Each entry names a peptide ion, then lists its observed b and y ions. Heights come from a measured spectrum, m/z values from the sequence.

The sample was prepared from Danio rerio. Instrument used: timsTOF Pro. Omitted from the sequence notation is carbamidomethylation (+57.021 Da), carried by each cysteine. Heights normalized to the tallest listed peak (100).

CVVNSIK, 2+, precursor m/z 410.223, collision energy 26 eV
260.106 100 b2
260.197 54 y2
347.229 16 y3
359.175 74 b3
461.272 72 y4
560.250 74 b5
560.340 98 y5
659.409 16 y6
673.334 72 b6

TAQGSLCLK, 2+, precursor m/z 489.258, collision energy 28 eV
260.197 18 y2
301.151 17 b3
358.172 10 b4
420.228 100 y3
533.312 28 y4
558.288 20 b6
620.344 36 y5
677.365 81 y6
718.319 19 b7
805.424 35 y7
876.461 25 y8

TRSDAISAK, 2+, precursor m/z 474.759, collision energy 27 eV
218.150 7 y2
258.156 20 b2
305.182 34 y3
345.188 18 b3
418.266 39 y4
460.215 100 b4
489.303 7 y5
531.252 91 b5
604.330 30 y6
644.336 41 b6
691.362 36 y7
731.368 45 b7
802.405 26 b8

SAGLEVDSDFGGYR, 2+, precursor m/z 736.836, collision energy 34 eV
216.098 48 b3
329.182 30 b4
395.204 20 y3
452.225 58 y4
458.225 35 b5
557.293 45 b6
599.294 41 y5
672.320 52 b7
714.321 41 y6
759.352 32 b8
801.353 33 y7
874.379 35 b9
916.380 90 y8
1015.448 100 y9
1144.491 48 y10
1257.575 33 y11

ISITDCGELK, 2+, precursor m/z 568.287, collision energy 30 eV
201.123 45 b2
260.197 20 y2
389.239 9 y3
446.261 100 y4
530.282 43 b5
606.292 52 y5
721.319 58 y6
822.366 85 y7
935.450 40 y8
1022.482 67 y9

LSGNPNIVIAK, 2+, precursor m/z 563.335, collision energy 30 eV
218.150 59 y2
331.234 100 y3
372.188 52 b4
430.302 91 y4
469.241 33 b5
543.386 78 y5
583.283 75 b6
657.429 36 y6
696.367 56 b7
754.482 80 y7
795.436 22 b8
868.525 55 y8
908.520 59 b9
925.547 39 y9
979.557 34 b10
1012.579 61 y10

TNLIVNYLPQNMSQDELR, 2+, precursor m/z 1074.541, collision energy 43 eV
216.098 21 b2
288.203 17 y2
329.182 100 b3
417.246 4 y3
442.266 61 b4
532.273 11 y4
541.334 21 b5
655.377 19 b6
660.331 17 y5
747.363 11 y6
818.441 16 b7
878.404 14 y7
931.525 33 b8
992.447 9 y8
1028.578 31 b9
1120.505 10 y9
1217.558 8 y10
1330.642 4 y11
1493.705 11 y12
1607.748 5 y13

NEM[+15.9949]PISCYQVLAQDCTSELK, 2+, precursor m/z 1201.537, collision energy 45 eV
244.093 41 b2
389.239 9 y3
391.128 97 b3
476.271 40 y4
488.181 10 b4
577.319 23 y5
601.265 74 b5
688.297 32 b6
737.350 50 y6
848.328 33 b7
852.377 34 y7
980.435 33 y8
1011.391 9 b8
1051.472 100 y9
1139.450 21 b9
1164.557 54 y10
1238.518 64 b10
1263.625 24 y11
1351.602 32 b11
1391.683 10 y12
1422.639 9 b12

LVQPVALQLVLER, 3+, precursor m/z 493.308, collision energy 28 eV
213.160 17 b2
304.162 10 y2
341.218 38 b3
379.232 26 y6^2
417.246 53 y3
438.271 25 b4
516.314 100 y4
537.340 36 b5
569.353 21 y10^2
608.377 22 b6
629.398 76 y5
633.382 12 y11^2
721.461 16 b7
757.457 30 y6
849.519 14 b8
870.541 13 y7
941.578 14 y8
1040.646 9 y9

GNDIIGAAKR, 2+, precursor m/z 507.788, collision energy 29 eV
287.099 16 b3
374.251 16 y3
400.183 15 b4
445.288 2 y4
502.310 97 y5
513.267 11 b5
615.394 100 y6
641.325 8 b7
728.478 15 y7
840.457 5 b9
843.505 11 y8

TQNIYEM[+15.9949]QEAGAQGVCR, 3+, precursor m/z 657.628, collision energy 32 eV
230.114 63 b2
310.153 21 y5^2
335.150 47 y2
344.156 22 b3
345.671 15 y6^2
374.182 37 y7^2
409.701 21 y8^2
434.218 3 y3
457.241 24 b4
474.222 15 y9^2
491.239 18 y4
611.769 8 y11^2
619.298 45 y5
620.304 20 b5
690.335 9 y6
747.357 100 y7
749.346 33 b6
757.822 15 y13^2
818.394 3 y8
896.382 9 b7
947.436 21 y9
1024.440 7 b8
1075.495 7 y10

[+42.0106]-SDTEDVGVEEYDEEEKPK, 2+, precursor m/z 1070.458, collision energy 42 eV
346.124 91 b3
372.261 96 y3
475.167 73 b4
501.303 86 y4
590.194 80 b5
630.346 100 y5
689.262 36 b6
746.284 71 b7
759.388 61 y6
845.352 32 b8
874.415 62 y7
1037.479 16 y8
1103.438 36 b10
1166.521 66 y9
1295.564 16 y10
1451.654 68 y12

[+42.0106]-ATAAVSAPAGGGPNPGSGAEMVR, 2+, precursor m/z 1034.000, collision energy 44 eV
274.187 23 y2
286.140 26 b3
357.177 100 b4
405.228 20 y3
456.245 69 b5
534.270 19 y4
543.277 26 b6
605.308 11 y5
614.314 25 b7
662.329 17 y6
749.361 8 y7
782.404 17 b9
806.383 29 y8
903.435 12 y9
1114.531 5 y11
1171.552 5 y12
1228.574 9 y13
1261.617 9 b15
1285.595 19 y14
1453.685 10 y16
1611.754 9 y18